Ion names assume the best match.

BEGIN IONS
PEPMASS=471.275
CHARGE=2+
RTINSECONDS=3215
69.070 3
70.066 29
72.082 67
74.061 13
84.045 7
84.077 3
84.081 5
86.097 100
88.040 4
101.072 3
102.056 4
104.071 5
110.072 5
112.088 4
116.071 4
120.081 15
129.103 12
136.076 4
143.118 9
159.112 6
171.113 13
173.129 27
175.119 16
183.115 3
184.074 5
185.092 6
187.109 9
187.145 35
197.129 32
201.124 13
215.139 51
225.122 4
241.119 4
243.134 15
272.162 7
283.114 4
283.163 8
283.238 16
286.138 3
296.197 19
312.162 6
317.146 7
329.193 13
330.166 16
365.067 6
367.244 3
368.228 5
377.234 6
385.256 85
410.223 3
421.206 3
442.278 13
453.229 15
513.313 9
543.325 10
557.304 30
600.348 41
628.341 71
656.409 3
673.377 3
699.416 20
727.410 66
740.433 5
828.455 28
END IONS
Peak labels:
m/z 175.119: y1 +R
m/z 385.256: y3 +PL
m/z 628.341: y6 +AGD
m/z 727.410: y7 +V
m/z 828.455: y8 +T
m/z 215.139: b2 +IT
m/z 367.244: y3-H2O
m/z 368.228: y3-NH3
m/z 197.129: b2-H2O
m/z 296.197: b3-H2O
m/z 187.145: a2
m/z 143.118: internal-VA-CO
m/z 171.113: internal-VA
m/z 173.129: internal-TV-CO
m/z 183.115: internal-TV-H2O
m/z 201.124: internal-TV
m/z 272.162: internal-TVA
m/z 70.066: imm P
m/z 72.082: imm V
m/z 74.061: imm T
m/z 86.097: imm L/I
m/z 88.040: imm D
m/z 112.088: imm R-NH3
Plausible peptides:
1) ITVAGDPLR - 0.99
Modified residues: none
Calculated mass: 940.5342 Da
Bond coverage: 5 of 8
Observed mass: 940.535 Da
Residues whose order the peaks leave open: A4-D6, P7-L8

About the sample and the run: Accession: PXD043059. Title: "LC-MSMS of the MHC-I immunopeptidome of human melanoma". Species: Homo sapiens. Conditions of this sample: extract: MHC class I immunoprecipitated peptides. Take into account that no protease digestion was applied to these peptides. For these measurements the instrument was orbitrap.